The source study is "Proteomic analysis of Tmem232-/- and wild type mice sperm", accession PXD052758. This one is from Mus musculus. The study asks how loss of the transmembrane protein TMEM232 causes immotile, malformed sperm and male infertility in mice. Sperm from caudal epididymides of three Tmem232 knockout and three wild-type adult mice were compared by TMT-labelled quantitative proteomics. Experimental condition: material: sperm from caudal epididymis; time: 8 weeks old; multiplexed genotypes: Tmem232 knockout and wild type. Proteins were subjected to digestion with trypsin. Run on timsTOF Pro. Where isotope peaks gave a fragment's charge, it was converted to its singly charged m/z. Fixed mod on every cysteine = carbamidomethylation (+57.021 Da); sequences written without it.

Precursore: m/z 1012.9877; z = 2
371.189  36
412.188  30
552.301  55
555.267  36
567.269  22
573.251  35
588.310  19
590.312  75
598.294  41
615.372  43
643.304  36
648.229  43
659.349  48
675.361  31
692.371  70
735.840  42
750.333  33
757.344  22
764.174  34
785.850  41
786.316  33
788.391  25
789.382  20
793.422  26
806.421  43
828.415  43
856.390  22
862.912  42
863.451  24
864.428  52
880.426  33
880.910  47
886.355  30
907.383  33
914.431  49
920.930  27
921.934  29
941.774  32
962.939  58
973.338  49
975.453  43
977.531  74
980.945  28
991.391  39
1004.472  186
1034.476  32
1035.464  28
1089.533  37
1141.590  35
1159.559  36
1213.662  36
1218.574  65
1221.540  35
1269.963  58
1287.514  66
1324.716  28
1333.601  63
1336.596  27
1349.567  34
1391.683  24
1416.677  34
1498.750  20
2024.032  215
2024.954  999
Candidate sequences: {"LALEQHNWNMEAAVQDR": "probable, 90%"}
Calculated mass: 2023.9534 Da; Precursor mass error: +3.7 ppm; Intensity explained: 17%; Backbone bonds with an ion: 7 of 16; Source protein: FAS-associated factor 2 (Faf2, Q3TDN2); Position in protein: 34-50; Neutral mass: 2023.961 Da
Interpreted peaks: 1004.472: precursor-NH3^2, 692.371: b6, 1333.601: y11, 659.349: y6, 806.421: b7, 975.453: b8-NH3, 735.840: y12^2, 1089.533: b9-NH3, 920.930: y15^2, 788.391: y7, 789.382: b7-NH3, 588.310: y5